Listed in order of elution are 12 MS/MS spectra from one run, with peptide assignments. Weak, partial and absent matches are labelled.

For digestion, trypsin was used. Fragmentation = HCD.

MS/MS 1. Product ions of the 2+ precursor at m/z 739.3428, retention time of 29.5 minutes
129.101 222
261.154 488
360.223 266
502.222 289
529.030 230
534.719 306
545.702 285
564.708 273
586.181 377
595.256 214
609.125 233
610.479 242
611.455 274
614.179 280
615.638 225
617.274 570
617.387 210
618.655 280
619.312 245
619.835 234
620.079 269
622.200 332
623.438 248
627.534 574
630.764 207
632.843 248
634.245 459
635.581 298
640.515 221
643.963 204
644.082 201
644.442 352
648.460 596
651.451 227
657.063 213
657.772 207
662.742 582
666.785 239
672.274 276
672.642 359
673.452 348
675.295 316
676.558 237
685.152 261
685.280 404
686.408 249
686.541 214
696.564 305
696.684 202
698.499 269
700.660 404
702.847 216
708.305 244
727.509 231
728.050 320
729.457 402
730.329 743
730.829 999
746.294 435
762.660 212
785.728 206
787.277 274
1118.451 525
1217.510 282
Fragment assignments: 261.154 y2 +NK, 360.223 y3 +V, 502.222 b4, 746.294 b6 +ED, 1118.451 b9 +KED, 1217.510 b10 +V, 129.101 y1-H2O, 657.772 b11-NH3++, 730.329 parent-H2O++, 730.829 parent-NH3++
Possible sequences: {"ERTDEDKEDVNK": "fairly confident"}

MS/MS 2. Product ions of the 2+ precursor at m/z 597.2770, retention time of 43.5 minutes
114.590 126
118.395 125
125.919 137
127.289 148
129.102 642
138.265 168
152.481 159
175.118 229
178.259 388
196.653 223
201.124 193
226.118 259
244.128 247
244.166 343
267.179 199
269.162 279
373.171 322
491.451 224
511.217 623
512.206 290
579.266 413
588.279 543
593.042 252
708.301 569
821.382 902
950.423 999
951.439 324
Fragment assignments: 175.118 y1 +R, 708.301 y5, 821.382 y6 +L, 950.423 y7 +E, 244.128 b2 +DK, 373.171 b3 +E, 226.118 b2-H2O
Possible sequences: {"DKELETC[+71.0371]ER": "fairly confident"}

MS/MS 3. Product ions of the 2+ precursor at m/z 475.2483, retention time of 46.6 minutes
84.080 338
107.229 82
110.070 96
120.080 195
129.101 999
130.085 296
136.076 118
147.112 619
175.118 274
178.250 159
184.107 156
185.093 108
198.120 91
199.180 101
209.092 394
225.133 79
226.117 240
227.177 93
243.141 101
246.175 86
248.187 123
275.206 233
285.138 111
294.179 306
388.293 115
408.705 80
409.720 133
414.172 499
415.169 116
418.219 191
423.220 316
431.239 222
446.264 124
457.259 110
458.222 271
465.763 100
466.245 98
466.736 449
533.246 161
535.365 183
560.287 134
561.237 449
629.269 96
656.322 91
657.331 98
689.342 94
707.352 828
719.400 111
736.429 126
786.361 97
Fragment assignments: 147.112 y1 +K, 294.179 y2 +F, 431.239 y3 +H, 560.287 y4 +E, 707.352 y5 +F, 418.219 y6++ +K, 243.141 b2 +NK, 656.322 b5 +FEH, 129.101 y1-H2O, 130.085 y1-NH3, 689.342 y5-H2O, 409.720 y6-NH3++, 225.133 b2-H2O, 226.117 b2-NH3, 786.361 b6-NH3, 466.245 parent-H2O++, 466.736 parent-NH3++, 414.172 internal FEH, 84.080 K-NH3 immonium, 110.070 H immonium, 120.080 F immonium
Possible sequences: {"NKFEHFK": "confident"}

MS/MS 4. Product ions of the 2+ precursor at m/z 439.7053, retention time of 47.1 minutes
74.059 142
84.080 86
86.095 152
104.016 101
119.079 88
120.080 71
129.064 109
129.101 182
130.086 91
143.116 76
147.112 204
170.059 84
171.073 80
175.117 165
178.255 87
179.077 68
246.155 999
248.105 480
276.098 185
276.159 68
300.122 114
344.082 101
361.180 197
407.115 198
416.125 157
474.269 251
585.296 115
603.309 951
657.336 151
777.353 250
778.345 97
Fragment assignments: 175.117 y1 +R, 246.155 y2 +A, 361.180 y3 +D, 474.269 y4 +I, 603.309 y5 +E, 777.353 y6 +C[+71.0371], 276.098 b2 +TC[+71.0371], 585.296 y5-H2O, 74.059 a1, 248.105 a2, 86.095 L/I immonium
Possible sequences: {"TC[+71.0371]EIDAR": "fairly confident"}

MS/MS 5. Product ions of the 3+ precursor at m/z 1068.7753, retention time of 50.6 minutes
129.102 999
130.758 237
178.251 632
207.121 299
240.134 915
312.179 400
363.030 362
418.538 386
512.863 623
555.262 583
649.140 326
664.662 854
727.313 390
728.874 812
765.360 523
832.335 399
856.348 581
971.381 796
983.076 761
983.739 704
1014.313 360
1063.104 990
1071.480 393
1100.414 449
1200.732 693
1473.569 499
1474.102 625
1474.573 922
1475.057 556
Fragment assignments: 312.179 y2 +HR, 555.262 y4 +NE, 727.313 y6 +GD, 856.348 y7 +E, 971.381 y8 +D, 1100.414 y9 +E, 1474.102 y25++, 240.134 b2-H2O, 1071.480 b9-H2O, 1063.104 parent-NH3+++
Possible sequences: {"EKPNTFEQDKEGEQADEEEDEGDNEHR": "fairly confident"}

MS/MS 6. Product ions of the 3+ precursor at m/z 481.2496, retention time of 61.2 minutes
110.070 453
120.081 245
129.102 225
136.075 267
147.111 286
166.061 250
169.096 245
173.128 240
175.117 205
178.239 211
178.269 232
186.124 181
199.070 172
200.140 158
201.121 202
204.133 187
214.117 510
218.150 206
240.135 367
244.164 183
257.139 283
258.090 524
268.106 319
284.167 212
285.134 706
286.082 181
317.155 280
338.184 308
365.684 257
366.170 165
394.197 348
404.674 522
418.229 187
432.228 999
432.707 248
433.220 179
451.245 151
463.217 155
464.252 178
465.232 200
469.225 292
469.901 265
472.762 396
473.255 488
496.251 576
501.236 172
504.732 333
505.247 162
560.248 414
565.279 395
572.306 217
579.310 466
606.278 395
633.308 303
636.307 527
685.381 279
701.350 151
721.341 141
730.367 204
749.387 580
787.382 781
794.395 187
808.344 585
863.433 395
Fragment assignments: 175.117 y1 +R, 338.184 y2 +Y, 496.251 y4 +GT, 633.308 y5 +H, 317.155 y5++, 730.367 y6 +P, 365.684 y6++, 787.382 y7 +G, 394.197 y7++, 579.310 y11++, 432.228 y12+++ +H, 285.134 b2 +FH, 257.139 a2, 110.070 H immonium, 120.081 F immonium, 136.075 Y immonium
Possible sequences: {"FHGSLIGPHGTYR": "confident"}

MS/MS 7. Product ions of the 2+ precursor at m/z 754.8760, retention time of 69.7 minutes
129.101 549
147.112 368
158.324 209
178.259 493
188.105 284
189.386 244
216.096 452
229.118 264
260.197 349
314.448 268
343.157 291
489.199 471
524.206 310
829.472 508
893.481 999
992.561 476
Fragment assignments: 147.112 y1 +K, 260.197 y2 +L, 893.481 y8, 992.561 y9 +V, 229.118 b2 +LD, 343.157 b3 +N, 129.101 y1-H2O
Possible sequences: {"LDNC[+71.0371]VM[+15.9949]TSQGILK": "fairly confident"}

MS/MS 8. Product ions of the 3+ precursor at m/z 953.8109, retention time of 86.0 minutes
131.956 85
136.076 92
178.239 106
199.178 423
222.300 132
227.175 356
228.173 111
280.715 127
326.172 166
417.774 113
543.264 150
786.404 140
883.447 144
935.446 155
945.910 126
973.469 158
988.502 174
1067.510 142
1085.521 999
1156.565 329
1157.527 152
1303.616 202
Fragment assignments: 786.404 y7, 1085.521 y10 +PSD, 543.264 y10++, 1156.565 y11 +A, 1303.616 y12 +F, 227.175 b2 +II, 1067.510 y10-H2O, 199.178 a2, 326.172 internal PVE
Possible sequences: {"IILNSSC[+71.0371]LPVESTQFAPSDSNSHTLK": "tentative"}

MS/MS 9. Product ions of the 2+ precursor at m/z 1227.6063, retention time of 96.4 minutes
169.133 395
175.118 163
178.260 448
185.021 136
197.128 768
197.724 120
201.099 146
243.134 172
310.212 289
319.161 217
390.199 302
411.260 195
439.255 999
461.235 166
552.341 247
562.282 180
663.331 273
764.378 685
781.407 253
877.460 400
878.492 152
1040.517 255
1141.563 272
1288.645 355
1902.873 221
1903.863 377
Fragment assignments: 319.161 y3 +GDK, 390.199 y4 +A, 461.235 y5 +A, 562.282 y6 +T, 663.331 y7 +T, 764.378 y8 +T, 877.460 y9 +L, 1040.517 y10 +Y, 1141.563 y11 +T, 1288.645 y12 +F, 1902.873 y17, 197.128 b2 +PV, 310.212 b3 +I, 439.255 b4 +E, 552.341 b5 +I, 781.407 b7 +ND, 169.133 a2, 411.260 a4, 243.134 internal IE, 1903.863 y17 M+1
Possible sequences: {"PVIEINDQEQFTYLTTTAAGDK": "confident"}

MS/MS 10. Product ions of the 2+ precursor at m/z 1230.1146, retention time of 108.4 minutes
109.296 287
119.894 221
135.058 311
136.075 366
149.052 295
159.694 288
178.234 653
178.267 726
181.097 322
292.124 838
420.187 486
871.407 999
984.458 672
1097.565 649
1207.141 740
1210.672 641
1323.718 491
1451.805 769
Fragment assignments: 871.407 y7, 1097.565 y9 +LL, 1323.718 y11 +LL, 1451.805 y13 +GA, 292.124 b2 +YQ, 420.187 b3 +Q, 136.075 Y immonium
Possible sequences: {"YQQLNETMGALLLLNNDFAYK": "fairly confident"}

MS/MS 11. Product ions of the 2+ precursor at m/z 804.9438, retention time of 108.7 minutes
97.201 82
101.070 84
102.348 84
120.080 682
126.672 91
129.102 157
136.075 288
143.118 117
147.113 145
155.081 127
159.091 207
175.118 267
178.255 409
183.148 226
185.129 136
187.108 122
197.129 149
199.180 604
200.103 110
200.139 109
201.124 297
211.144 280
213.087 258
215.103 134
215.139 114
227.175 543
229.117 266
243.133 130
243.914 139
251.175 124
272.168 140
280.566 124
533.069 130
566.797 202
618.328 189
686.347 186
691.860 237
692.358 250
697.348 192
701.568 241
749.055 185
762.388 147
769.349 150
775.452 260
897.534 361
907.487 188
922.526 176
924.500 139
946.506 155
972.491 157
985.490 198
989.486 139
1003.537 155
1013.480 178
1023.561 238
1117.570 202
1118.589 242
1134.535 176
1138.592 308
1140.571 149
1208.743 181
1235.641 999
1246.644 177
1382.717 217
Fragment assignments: 175.118 y1 +R, 775.452 y6, 922.526 y7 +F, 1023.561 y8 +T, 1138.592 y9 +D, 1235.641 y10 +P, 618.328 y10++, 1382.717 y11 +F, 691.860 y11++, 227.175 b2 +LI, 199.180 a2, 120.080 F immonium, 692.358 y11++ M+1
Possible sequences: {"LIFPDTFSIC[+71.0371]LLR": "fairly confident"}

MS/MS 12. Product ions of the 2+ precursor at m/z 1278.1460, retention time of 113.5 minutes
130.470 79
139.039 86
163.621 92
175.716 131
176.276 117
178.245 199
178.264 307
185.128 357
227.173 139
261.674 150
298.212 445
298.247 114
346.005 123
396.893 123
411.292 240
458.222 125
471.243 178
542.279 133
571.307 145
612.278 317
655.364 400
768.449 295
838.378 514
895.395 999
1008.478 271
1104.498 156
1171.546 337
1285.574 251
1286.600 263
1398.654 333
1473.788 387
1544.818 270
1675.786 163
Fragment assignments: 612.278 y5, 838.378 y7 +PE, 895.395 y8 +G, 1008.478 y9 +L, 1171.546 y10 +Y, 1285.574 y11 +N, 1398.654 y12 +L, 185.128 b2 +AI, 298.212 b3 +L, 411.292 b4 +L, 655.364 b6 +ED, 768.449 b7 +I, 227.173 internal IL, 471.243 internal LLED
Possible sequences: {"AILLEDIIEM[+15.9949]LNYLGPEGYMNK": "confident"}